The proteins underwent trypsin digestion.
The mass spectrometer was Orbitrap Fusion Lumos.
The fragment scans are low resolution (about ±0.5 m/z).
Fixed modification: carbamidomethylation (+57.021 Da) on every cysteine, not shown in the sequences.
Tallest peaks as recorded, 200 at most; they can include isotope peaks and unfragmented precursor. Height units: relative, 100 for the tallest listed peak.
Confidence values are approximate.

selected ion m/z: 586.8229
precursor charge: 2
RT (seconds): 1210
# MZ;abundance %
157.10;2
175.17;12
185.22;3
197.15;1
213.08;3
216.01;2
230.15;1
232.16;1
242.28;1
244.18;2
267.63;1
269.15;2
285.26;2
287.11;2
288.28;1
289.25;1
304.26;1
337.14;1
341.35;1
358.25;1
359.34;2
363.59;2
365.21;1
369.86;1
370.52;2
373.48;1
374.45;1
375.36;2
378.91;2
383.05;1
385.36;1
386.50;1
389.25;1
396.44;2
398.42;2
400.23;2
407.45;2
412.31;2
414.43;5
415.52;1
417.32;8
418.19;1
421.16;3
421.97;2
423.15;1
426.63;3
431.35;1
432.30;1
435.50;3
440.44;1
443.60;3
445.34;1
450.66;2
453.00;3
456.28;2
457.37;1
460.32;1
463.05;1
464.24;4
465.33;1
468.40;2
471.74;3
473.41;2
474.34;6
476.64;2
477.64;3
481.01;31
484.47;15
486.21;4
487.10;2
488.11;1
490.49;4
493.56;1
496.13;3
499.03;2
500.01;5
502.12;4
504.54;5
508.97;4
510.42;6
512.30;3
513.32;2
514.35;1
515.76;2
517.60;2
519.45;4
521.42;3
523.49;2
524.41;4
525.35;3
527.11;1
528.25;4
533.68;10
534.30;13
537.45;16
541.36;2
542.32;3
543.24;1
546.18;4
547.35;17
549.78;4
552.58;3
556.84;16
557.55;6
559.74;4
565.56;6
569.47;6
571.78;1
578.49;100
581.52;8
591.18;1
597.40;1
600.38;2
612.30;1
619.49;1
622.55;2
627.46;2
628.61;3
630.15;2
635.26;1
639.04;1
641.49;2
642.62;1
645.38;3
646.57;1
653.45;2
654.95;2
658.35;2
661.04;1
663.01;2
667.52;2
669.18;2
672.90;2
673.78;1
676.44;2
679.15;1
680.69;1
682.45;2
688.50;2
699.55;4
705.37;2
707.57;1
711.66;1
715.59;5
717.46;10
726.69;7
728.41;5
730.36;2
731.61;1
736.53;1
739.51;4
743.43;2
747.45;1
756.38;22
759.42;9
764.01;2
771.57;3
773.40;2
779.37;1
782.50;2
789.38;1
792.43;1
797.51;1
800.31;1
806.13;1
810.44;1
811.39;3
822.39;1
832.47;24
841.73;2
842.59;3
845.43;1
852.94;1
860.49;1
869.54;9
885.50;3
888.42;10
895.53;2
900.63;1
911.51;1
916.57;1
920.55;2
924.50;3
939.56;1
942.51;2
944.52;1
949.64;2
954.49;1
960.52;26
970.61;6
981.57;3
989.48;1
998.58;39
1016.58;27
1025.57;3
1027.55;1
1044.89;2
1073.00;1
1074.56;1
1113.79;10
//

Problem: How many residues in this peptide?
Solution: It has 9 residues.

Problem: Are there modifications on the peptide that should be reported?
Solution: The answer is no.

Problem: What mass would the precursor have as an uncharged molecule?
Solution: It is 1171.631 Da, since (m/z − 1.00728) × 2 gives that value.

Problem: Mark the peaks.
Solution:
  175.17 y1
  400.23 y3-17
  414.43 b3
  415.52 b3 iso1
  417.32 y3
  418.19 y3 iso1
  645.38 y5
  646.57 y5 iso1
  739.51 b6-17
  756.38 b6
  759.42 y6
  869.54 b7
  888.42 y7
  970.61 a8
  981.57 b8-17
  998.58 b8
  1016.58 y8

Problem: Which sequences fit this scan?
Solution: RKENVEIER (99%)

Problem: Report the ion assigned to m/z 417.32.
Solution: Ion: y3. m/z: 417.32. Corresponds to the last 3 residues (IER), charge 1+.